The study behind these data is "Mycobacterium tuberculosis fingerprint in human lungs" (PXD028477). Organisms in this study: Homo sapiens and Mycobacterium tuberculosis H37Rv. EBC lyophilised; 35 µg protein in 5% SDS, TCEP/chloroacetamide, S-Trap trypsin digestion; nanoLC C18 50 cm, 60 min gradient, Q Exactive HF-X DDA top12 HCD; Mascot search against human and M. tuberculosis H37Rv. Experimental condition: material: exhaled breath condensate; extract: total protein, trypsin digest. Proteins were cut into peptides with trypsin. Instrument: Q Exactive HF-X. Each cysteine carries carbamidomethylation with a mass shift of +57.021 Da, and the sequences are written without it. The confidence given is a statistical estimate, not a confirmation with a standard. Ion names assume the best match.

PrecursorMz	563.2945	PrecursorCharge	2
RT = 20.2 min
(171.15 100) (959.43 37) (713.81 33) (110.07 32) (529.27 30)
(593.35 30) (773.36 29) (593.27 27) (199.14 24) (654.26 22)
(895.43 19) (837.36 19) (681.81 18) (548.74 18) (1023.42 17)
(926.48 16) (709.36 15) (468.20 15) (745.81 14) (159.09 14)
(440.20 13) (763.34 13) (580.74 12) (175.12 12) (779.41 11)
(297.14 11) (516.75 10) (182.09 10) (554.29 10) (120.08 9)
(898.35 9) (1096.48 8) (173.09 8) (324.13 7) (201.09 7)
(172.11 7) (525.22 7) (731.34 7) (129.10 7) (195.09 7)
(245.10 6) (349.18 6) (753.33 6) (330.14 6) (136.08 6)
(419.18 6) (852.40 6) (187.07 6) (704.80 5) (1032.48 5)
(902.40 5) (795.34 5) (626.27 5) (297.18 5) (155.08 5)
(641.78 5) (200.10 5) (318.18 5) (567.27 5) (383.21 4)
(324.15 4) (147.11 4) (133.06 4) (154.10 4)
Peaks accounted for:
  175.12 y1 +R
  383.21 y3 +AH
  593.35 y5 +PI
  297.18 y5^2+
  779.41 y7 +GE
  926.48 y8 +F
  200.10 b2 +QA
  182.09 b2-18
  330.14 b3-17
  172.11 a2
  554.29 precursor-18^2+
  110.07 H immonium
  120.08 F immonium
Best match: QAFGEPIAHR (99%)
Formula: C50H76N16O14 | Matched intensity: 19% | Backbone bonds with an ion: 5 of 9 | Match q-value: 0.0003 | Measured neutral mass: 1124.574 Da | Order not fixed by the main ion series: Q1-A2, G4-E5, P6-I7, A8-H9
Likely interfering peptide: VVGSWHGEPM(ox)PM(ox)SSR [z=3] - b2 199.14, y3 349.18, b5 529.27, y5 593.27, y7 837.36, b8 852.40, y9 1023.42, b10 1096.48